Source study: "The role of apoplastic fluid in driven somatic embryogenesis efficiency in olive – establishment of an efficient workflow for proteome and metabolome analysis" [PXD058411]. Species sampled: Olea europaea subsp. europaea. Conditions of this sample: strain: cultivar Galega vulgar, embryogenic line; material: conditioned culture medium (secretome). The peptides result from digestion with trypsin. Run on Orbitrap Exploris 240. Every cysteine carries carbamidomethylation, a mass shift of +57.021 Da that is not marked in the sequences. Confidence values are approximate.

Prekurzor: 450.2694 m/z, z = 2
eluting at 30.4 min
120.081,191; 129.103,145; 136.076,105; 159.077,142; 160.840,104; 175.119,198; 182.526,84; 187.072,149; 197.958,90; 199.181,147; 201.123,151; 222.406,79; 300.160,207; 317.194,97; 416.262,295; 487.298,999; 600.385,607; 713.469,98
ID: ADILAVAAR 99%
Modifications: none | Elemental formula: C39H70N12O12 | Error: +0.7 ppm | Explained intensity: 72% | Backbone bonds with an ion: 6 of 8 | Precursor neutral mass: 898.524 Da | Termini: one end was not made by the enzyme | Stretches of unproven order: A1-D2
Labelled peaks: y1+ = 175.119; y3+ = 317.194; y4+ = 416.262; y5+ = 487.298; y6+ = 600.385; y7+ = 713.469; b2+ = 187.072; b3+ = 300.160; a2+ = 159.077